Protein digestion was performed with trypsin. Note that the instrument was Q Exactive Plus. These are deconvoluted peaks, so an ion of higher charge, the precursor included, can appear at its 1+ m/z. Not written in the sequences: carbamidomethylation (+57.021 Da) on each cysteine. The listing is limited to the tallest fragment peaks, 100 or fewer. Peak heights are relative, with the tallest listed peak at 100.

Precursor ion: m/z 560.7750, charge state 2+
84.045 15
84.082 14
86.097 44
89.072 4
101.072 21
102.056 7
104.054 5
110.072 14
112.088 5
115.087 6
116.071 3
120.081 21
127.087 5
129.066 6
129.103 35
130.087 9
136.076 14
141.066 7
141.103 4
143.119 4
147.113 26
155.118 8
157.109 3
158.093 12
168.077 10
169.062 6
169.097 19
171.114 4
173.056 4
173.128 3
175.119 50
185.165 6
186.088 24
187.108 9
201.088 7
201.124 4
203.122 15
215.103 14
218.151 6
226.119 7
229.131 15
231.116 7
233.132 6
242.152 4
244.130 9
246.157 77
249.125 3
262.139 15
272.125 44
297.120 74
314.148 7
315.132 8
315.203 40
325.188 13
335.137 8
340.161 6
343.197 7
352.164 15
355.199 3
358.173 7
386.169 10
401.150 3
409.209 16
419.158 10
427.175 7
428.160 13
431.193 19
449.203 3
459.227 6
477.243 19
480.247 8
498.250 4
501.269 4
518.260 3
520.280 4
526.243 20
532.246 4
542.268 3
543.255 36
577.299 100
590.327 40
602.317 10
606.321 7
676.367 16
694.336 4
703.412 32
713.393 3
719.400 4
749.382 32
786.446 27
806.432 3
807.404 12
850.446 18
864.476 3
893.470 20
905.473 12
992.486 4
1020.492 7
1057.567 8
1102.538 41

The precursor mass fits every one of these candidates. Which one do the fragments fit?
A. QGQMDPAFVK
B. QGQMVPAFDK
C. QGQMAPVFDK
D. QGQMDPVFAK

Candidate B, QGQMVPAFDK. Looking at matched b and y ions, we get 6 for A, 10 for B, 8 for C and 7 for D.

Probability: 0.99
Peak labels: 84.05 imm Q-17; 84.08 imm K-17; 101.07 a1; 104.05 imm M; 120.08 imm F; 129.10 y1-18; 130.09 y1-17; 147.11 y1; 158.09 a2; 168.08 b2-18; 169.06 b2-17; 186.09 b2; 244.13 y2-18; 262.14 y2; 297.12 b3-17; 314.15 b3; 409.21 y3; 427.18 b4-18; 428.16 b4-17; 431.19 PAFD internal; 459.23 y8-18^2; 480.25 y4; 526.24 b5-18; 577.30 y5; 676.37 y6; 694.34 b7-18; 807.40 y7; 992.49 y9